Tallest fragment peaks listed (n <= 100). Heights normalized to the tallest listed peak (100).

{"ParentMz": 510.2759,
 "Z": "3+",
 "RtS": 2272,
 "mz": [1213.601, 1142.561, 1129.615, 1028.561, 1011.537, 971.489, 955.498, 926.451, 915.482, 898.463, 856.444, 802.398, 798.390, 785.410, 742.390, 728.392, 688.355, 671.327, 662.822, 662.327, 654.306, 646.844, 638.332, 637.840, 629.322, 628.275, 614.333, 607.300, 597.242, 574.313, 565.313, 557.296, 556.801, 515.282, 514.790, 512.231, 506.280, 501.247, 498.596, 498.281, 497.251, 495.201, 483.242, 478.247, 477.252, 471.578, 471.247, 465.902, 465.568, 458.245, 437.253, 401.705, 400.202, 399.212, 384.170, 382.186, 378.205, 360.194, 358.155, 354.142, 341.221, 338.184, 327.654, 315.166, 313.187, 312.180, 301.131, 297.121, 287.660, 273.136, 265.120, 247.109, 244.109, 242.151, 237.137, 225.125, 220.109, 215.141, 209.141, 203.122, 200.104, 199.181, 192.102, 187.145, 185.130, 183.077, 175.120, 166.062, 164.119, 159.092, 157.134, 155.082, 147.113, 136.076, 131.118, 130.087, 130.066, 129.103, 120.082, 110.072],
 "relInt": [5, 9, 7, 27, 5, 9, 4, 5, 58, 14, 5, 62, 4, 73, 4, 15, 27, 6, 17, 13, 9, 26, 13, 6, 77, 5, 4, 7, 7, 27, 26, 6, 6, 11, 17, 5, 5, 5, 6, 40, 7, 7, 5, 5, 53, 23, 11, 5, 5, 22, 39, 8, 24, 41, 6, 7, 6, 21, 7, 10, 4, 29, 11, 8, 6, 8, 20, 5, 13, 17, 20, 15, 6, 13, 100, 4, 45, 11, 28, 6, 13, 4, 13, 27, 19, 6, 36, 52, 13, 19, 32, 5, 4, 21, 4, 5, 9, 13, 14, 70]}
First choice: VHYTILNNHVYR, 99%
Bond coverage: 11 of 11; From protein: Protein O-glucosyltransferase 3 (POGLUT3, Q7Z4H8); Location: 194-205; Organism: Homo sapiens; Residues the ladder does not order: none
Fragment ions:
| m/z | ion |
|---|---|
| 175.120 | y1+ |
| 338.184 | y2+ |
| 437.253 | y3+ |
| 574.313 | y4+ |
| 287.660 | y4++ |
| 688.355 | y5+ |
| 802.398 | y6+ |
| 401.705 | y6++ |
| 915.482 | y7+ |
| 458.245 | y7++ |
| 1028.561 | y8+ |
| 514.790 | y8++ |
| 1129.615 | y9+ |
| 565.313 | y9++ |
| 646.844 | y10++ |
| 477.252 | y11+++ |
| 237.137 | b2+ |
| 400.202 | b3+ |
| 501.247 | b4+ |
| 614.333 | b5+ |
| 955.498 | b8+ |
| 671.327 | y5-NH3+ |
| 898.463 | y7-NH3+ |
| 1011.537 | y8-NH3+ |
| 556.801 | y9-NH3++ |
| 637.840 | y10-H2O++ |
| 638.332 | y10-NH3++ |
| 382.186 | b3-H2O+ |
| 483.242 | b4-H2O+ |
| 209.141 | a2+ |
| 187.145 | TI-CO internal |
| 215.141 | TI internal |
| 247.109 | YT-H2O internal |
| 265.120 | YT internal |
| 273.136 | HY-CO internal |
| 301.131 | HY internal |
| 341.221 | ILN internal |
| 360.194 | YTI-H2O internal |
| 378.205 | YTI internal |
| 110.072 | imm(H) |
| 136.076 | imm(Y) |

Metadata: The sample is from Homo sapiens. How were the ions fragmented? By HCD.